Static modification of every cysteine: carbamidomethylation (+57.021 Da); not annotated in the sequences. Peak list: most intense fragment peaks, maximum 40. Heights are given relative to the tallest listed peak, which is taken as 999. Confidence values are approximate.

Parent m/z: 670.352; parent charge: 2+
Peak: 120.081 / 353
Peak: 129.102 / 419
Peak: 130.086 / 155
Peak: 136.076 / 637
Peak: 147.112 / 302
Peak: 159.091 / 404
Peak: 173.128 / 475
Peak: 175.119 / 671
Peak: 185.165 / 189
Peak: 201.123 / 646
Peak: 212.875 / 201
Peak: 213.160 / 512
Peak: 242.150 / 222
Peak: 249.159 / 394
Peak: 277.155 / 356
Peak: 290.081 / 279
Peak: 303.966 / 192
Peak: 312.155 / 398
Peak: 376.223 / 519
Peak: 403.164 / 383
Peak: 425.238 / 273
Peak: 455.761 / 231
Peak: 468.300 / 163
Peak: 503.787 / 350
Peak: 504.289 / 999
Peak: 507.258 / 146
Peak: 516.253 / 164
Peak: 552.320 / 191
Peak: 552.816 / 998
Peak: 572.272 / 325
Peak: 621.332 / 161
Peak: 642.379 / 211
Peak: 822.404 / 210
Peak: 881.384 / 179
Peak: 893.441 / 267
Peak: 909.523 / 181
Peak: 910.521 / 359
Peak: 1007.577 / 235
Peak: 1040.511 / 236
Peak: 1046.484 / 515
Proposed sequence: SLVFAN[+0.9840]SISCIK
Assignment confidence: fair, 80%
Lower-ranked matches: none close
Precursor neutral mass: 1338.689 Da
Fragment assignments: y1 = 147.112; y4 = 507.258; y7 = 822.404; y8 = 893.441; y9 = 1040.511; b2 = 201.123; y1-H2O = 129.102; y1-NH3 = 130.086; a2 = 173.128; imm F = 120.081

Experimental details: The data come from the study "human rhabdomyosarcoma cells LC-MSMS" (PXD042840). The sample derives from Homo sapiens. Sample details: strain: RD cell line; EV-A71 strain H; material: cells; medium: DMEM with 2% FBS; treatment: EV-A71 infection + Pien Tze Huang; dose: 20 µg/mL Pien Tze Huang; MOI 0.01; time: 24 h. The proteins underwent trypsin digestion. Which instrument and fragmentation? Q Exactive HF and HCD.